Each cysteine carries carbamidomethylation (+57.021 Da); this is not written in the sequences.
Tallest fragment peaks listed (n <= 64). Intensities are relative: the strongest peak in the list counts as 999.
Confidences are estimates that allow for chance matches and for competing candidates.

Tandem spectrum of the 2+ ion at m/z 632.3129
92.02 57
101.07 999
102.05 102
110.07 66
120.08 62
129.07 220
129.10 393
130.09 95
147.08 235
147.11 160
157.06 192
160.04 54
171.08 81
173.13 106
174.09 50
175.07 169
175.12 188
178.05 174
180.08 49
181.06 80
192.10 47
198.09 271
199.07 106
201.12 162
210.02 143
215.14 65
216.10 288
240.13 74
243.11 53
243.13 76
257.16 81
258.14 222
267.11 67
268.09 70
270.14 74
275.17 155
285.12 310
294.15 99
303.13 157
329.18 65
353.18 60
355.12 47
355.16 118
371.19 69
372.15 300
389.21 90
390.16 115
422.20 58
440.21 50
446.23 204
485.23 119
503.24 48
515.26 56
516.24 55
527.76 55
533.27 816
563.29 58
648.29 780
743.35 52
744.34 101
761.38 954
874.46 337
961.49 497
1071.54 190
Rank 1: SSQSLLN(+0.98)SGNQK - confident
Molecular formula: C50H86N16O22; Calculated monoisotopic mass: 1262.6103 Da; Precursor mass error: +0.8 ppm; Share of listed intensity explained: 77%; Bond coverage: 10 of 11; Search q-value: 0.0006; Stretches of unproven order: none
Assignments: y1+ 147.11; y2+ 275.17; y3+ 389.21; y4+ 446.23; y5+ 533.27; y6+ 648.29; y7+ 761.38; y8+ 874.46; y9+ 961.49; b2+ 175.07; b3+ 303.13; b4+ 390.16; b5+ 503.24; y1-H2O+ 129.10; y1-NH3+ 130.09; y2-H2O+ 257.16; y2-NH3+ 258.14; y5-H2O+ 515.26; y5-NH3+ 516.24; y7-NH3+ 744.34; y10-H2O+ 1071.54; b2-H2O+ 157.06; b3-H2O+ 285.12; b4-H2O+ 372.15; b5-H2O+ 485.23; a2+ 147.08; int. SL-CO 173.13; int. SQ-H2O 198.09; int. SL 201.12; int. SQ 216.10; int. NQ 243.11; int. QSL 329.18; imm(Q) 101.07

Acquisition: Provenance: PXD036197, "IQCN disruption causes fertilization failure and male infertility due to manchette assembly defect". Sample origin: Mus musculus. Experimental condition: strain: C57BL/6J; material: testis; time: 8 weeks of age; extract: calmodulin immunoprecipitation eluate. Digestion was done with trypsin. The data come from Q Exactive HF. Fragment m/z values are singly charged equivalents where a charge could be assigned, and as recorded otherwise.